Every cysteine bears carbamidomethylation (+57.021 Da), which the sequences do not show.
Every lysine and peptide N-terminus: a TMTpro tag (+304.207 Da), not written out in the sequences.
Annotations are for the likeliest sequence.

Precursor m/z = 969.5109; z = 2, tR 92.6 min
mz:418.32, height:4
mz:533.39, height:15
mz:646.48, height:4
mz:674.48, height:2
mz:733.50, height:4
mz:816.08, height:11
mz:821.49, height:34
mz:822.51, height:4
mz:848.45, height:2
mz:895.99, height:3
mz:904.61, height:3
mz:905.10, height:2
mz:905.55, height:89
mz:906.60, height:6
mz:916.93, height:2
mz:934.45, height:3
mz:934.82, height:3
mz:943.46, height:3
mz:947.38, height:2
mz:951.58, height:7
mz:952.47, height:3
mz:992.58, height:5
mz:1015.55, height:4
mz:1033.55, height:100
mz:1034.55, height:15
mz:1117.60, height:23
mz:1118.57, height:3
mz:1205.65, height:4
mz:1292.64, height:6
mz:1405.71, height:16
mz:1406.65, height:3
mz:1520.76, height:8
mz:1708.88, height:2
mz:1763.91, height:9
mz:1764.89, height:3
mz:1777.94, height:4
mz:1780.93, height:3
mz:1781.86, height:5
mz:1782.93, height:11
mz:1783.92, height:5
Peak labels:
674.48 y(6)
821.49 y(7)
1033.55 y(9)
1205.65 y(11)
1292.64 y(12)
1405.71 y(13)
1520.76 y(14)
418.32 b(1)
533.39 b(2)
646.48 b(3)
733.50 b(4)
905.55 b(6)
1117.60 b(8)
1763.91 b(14)
1015.55 y(9)-H2O
822.51 y(7) isotope
906.60 b(6) isotope
1034.55 y(9) isotope
1118.57 b(8) isotope
1406.65 y(13) isotope
1764.89 b(14) isotope
Proposed peptide: LDLSGDPDFGTLLDR, near certain
Modifications: only the fixed ones
Formula: C79[13C]7H137N19[15N]2O29
Error: +0.3 ppm
Backbone bonds with an ion: 8 of 14
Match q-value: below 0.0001
Source protein: Carrier domain-containing protein (KY5_2298c, A0A291Q723)
Residues: 1255-1269
Organism: Streptomyces formicae

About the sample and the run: Sample origin: Streptomyces formicae. Sample conditions: material: whole-cell biomass; medium: SFM agar; time: 5 days growth. Digestion was done with trypsin. The spectra come from Orbitrap Eclipse, and fragmentation was by CID. Fragments were measured at unit resolution, so match them within 0.5 m/z.